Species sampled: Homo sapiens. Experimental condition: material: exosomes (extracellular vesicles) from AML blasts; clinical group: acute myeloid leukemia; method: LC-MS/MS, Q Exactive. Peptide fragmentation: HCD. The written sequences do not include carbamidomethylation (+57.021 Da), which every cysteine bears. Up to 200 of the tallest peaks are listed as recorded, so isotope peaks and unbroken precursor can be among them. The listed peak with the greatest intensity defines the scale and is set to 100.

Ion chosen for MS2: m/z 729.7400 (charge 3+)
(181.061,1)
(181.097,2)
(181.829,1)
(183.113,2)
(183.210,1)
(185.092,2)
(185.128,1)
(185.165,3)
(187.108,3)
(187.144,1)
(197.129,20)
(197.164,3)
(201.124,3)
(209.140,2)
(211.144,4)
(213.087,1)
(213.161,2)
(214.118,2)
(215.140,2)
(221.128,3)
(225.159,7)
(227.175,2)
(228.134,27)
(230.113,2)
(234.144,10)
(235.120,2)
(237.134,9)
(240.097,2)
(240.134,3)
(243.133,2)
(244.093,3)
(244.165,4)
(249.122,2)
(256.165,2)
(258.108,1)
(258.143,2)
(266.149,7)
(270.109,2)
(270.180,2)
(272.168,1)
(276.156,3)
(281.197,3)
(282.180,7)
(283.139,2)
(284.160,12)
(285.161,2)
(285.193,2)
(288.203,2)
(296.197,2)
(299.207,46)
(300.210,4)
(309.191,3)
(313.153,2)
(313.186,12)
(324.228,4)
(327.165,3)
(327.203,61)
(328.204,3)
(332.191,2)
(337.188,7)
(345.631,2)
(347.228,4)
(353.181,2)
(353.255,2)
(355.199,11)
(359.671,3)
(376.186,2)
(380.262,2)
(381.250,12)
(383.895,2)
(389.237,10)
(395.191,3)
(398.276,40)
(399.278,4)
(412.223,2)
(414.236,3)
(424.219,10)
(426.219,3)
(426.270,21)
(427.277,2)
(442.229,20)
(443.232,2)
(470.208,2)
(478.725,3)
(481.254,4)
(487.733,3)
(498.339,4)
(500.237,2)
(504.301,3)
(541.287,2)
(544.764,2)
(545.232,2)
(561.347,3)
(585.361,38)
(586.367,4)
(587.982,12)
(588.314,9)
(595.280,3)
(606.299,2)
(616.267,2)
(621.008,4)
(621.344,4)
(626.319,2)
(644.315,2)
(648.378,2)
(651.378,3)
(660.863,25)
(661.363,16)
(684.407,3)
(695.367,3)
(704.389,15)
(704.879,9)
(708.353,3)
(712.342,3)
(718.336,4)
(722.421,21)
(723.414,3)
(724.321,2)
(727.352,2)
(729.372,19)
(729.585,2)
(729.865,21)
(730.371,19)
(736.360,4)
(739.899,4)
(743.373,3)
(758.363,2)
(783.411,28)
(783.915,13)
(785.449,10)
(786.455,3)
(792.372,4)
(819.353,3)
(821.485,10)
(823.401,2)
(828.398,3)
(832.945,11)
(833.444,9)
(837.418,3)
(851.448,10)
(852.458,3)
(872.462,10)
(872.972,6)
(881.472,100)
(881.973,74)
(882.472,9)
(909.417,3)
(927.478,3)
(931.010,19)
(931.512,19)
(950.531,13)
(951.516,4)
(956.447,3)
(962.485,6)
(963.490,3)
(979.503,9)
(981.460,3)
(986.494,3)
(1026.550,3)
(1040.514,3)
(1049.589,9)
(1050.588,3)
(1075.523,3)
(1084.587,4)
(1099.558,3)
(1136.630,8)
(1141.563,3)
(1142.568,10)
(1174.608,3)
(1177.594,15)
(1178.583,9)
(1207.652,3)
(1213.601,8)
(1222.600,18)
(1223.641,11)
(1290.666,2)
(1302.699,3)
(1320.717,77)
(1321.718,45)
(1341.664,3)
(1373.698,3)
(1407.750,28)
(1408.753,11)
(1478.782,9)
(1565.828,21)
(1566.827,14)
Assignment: GLGVVPVSASPSSVEVHPVLEK (0.99)
PTMs: none; Chemical formula: C98H163N25O31; Precursor error: +1.6 ppm; Cleavages seen: 16 of 21; Protein: YTH domain-containing family protein 3 (YTHDF3, Q7Z739); Taxon: Homo sapiens; Neutral mass: 2186.198 Da
Fragment ions:
881.47 → y17++
1320.72 → y12
881.97 → y17++ isotope
327.20 → b4
299.21 → a4
1321.72 → y12 isotope
398.28 → a5
585.36 → y5
1407.75 → y13
783.41 → y15++
228.13 → b3
660.86 → y12++
722.42 → y6
1565.83 → y15
426.27 → b5
197.13 → int VP
442.23 → int PVSAS
931.01 → y18++
931.51 → y18++ isotope
661.36 → y12++ isotope
1566.83 → y15 isotope
950.53 → y8
783.92 → y15++ isotope
284.16 → int PVS
355.20 → int PVSA
1408.75 → y13 isotope
832.95 → y16++
389.24 → y3
821.49 → y7
872.46 → y17-H2O++
237.13 → int VH
833.44 → y16++ isotope
1478.78 → y14
882.47 → y17++ 2nd isotope
1049.59 → y9
1136.63 → y10
266.15 → int PVS-H2O
586.37 → y5 isotope
739.90 → y14++
300.21 → a4 isotope
399.28 → a5 isotope
695.37 → y13-H2O++
187.11 → int VS
276.16 → y2
1050.59 → y9 isotope
1302.70 → y12-H2O
309.19 → b4-H2O
328.20 → b4 isotope
185.17 → int VL-CO
500.24 → int PSSVE
270.18 → int LGV
209.14 → int VH-CO
258.14 → y2-H2O
427.28 → b5 isotope
285.16 → int PVS isotope
185.09 → int SP
443.23 → int PVSAS isotope
243.13 → int LE
215.14 → int LE-CO
256.17 → int GVV
296.20 → int VVP
213.16 → int VL
235.12 → int HP